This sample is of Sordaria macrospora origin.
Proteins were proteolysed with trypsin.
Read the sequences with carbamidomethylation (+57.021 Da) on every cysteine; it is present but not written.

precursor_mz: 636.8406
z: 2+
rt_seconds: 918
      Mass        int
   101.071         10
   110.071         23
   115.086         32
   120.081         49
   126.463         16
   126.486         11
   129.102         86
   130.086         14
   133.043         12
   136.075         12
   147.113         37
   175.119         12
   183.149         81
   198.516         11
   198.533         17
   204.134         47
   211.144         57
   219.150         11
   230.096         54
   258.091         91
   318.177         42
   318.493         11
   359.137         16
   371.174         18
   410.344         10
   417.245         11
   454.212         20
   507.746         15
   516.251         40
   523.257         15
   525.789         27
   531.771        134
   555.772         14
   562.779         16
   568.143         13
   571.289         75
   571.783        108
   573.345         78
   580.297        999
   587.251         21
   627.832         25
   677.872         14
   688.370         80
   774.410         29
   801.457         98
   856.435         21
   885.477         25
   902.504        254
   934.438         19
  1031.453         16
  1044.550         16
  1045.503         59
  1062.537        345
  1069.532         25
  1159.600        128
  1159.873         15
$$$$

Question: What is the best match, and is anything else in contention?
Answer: IPCTIDRVNGK (confidence 0.99)

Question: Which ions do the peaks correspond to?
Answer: y1-H2O (129.102); y1-NH3 (130.086); imm(C(cam)) (133.043); y1 (147.113); a2 (183.149); y2 (204.134); b2 (211.144); internal-PC-CO (230.096); internal-PC (258.091); y3 (318.177); internal-PCT (359.137); b3 (371.174); y4 (417.245); b4-H2O (454.212); y9-NH3(2+) (523.257); y9(2+) (531.771); y10-H2O(2+) (571.289); y10-NH3(2+) (571.783); y5 (573.345); y10(2+) (580.297); internal-PCTID (587.251); precursor-H2O(2+) (627.832); y6 (688.370); y7 (801.457); b7 (856.435); y8-NH3 (885.477); y8 (902.504); y9-NH3 (1045.503); y9 (1062.537)

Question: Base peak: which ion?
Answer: Peak at m/z 580.297, assigned y10(2+): the last 10 residues (PCTIDRVNGK), charge 2+.

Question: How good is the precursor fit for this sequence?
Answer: That is an error of +0.8 ppm, since the calculated m/z is 636.8401.

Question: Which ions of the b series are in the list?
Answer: b2, b3 and b7.